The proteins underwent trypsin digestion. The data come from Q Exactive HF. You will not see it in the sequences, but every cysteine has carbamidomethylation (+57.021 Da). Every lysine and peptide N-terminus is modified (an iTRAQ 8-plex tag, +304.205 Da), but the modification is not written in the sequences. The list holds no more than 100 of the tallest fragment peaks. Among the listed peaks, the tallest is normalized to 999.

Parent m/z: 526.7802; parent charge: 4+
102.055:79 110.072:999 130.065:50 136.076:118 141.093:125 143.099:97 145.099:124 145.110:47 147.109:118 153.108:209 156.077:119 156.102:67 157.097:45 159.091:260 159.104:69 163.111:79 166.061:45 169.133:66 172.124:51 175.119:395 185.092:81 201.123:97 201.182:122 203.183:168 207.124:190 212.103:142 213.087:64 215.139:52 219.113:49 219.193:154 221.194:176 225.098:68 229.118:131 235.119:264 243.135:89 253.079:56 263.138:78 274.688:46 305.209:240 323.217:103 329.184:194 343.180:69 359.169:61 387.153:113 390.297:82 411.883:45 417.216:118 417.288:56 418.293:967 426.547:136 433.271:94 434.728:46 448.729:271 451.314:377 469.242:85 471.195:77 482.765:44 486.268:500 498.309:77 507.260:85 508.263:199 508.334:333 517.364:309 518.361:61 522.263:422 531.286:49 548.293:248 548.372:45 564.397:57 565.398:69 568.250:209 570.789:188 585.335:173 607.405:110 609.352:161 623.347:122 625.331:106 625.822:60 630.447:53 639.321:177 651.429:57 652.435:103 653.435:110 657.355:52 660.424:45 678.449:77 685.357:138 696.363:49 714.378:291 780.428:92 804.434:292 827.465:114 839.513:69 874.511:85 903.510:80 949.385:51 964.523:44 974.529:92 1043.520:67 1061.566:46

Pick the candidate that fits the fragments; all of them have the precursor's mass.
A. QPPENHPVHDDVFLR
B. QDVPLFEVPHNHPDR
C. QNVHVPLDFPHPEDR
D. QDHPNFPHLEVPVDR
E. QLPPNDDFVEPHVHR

Result: D, QDHPNFPHLEVPVDR.

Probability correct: 99%
Labelled peaks:
102.055 imm. E
110.072 imm. H
175.119 y_1
343.180 b_3^2+
359.169 int(PNF)
426.547 b_8^3+
433.271 b_1
448.729 b_5^2+
469.242 y_4-NH3
482.765 y_8^2+
486.268 y_4
507.260 b_10^3+
522.263 b_6^2+
531.286 y_9^2+
548.293 b_2
570.789 b_7^2+
585.335 y_5
639.321 b_8^2+
657.355 a_3
685.357 b_3
696.363 y_6-H2O
714.378 y_6
827.465 y_7
964.523 y_8
1043.520 b_6
1061.566 y_9